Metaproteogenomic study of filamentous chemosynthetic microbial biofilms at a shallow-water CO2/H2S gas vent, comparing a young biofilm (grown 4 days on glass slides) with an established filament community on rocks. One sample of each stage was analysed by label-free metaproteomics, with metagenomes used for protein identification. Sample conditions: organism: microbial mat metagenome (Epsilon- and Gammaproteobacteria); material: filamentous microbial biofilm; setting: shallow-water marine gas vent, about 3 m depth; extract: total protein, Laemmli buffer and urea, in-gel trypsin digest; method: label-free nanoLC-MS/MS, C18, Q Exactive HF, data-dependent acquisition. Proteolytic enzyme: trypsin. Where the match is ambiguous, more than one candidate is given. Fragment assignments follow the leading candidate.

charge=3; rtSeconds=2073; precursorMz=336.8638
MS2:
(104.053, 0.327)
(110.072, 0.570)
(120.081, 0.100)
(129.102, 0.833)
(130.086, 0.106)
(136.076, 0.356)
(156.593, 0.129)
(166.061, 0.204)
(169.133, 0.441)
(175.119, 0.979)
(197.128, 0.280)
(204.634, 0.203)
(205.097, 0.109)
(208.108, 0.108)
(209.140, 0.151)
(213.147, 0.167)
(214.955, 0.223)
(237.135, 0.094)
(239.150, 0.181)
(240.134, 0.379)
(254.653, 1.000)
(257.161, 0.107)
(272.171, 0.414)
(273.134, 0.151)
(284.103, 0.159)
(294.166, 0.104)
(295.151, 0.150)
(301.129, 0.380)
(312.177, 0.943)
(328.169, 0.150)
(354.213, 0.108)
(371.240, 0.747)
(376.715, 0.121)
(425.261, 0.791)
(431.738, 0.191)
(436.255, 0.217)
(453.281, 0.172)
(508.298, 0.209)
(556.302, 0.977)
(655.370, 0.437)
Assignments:
y1 +R 175.12
y2 +H 312.18
y2^2+ 156.59
y3 +I 425.26
y4 +M 556.30
y5 +V 655.37
y6^2+ +P 376.72
b2 +KQ 257.16
b3 +P 354.21
b4 +V 453.28
y2-H2O 294.17
y2-NH3 295.15
b2-H2O 239.15
b2-NH3 240.13
b2-H2O^2+ 120.08
b4-NH3 436.26
int(PV-CO) 169.13
int(PV) 197.13
int(PVM) 328.17
imm M 104.05
imm H 110.07
Best candidate: KQPVMIHR - 99%
Modified residues: none
Chemical formula: C44H77N15O10S
Theoretical neutral mass: 1007.5699 Da
Explained intensity: 57%
Backbone bonds with an ion: 6 of 7
Observed mass: 1007.570 Da
Order taken from the database: K1-Q2